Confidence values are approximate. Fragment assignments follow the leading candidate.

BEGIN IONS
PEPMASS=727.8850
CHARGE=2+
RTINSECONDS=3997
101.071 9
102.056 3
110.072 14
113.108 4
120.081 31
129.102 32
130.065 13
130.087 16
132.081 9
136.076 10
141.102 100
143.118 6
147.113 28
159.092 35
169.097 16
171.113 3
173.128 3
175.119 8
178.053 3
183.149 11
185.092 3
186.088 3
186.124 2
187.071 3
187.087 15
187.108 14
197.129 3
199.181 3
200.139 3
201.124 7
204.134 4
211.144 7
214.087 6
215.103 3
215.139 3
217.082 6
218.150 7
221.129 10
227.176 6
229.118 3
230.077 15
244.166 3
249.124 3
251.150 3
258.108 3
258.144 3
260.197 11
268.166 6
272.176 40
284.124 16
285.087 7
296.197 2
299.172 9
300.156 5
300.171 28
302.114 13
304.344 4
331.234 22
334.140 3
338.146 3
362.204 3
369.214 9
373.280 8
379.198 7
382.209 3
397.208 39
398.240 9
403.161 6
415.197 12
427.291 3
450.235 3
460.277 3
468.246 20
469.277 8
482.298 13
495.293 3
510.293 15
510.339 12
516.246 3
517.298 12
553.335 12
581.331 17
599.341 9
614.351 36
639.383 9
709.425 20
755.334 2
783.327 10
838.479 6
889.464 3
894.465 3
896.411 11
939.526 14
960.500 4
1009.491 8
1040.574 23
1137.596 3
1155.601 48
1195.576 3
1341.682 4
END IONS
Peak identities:
147.11,y1 +K
260.20,y2 +L
373.28,y3 +L
510.34,y4 +H
639.38,y5 +E
838.48,y7 +QA
939.53,y8 +T
1040.57,y9 +T
1155.60,y10 +D
1341.68,y11 +W
300.17,b2 +IW
415.20,b3 +D
516.25,b4 +T
1195.58,b10
129.10,y1-H2O
130.09,y1-NH3
1137.60,y10-H2O
272.18,a2
338.15,internal-AEH
403.16,internal-WDT
101.07,imm Q
102.06,imm E
110.07,imm H
159.09,imm W
Best match: IWDTTQAEHLLK 99%
PTMs: none | Elemental formula: C66H103N17O20 | Monoisotopic mass: 1453.7565 Da | Matched intensity: 34% | Bonds covered: 10 of 11 | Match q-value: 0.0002 | Measured neutral mass: 1453.755 Da

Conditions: The digestion used trypsin. The instrument used was Q Exactive.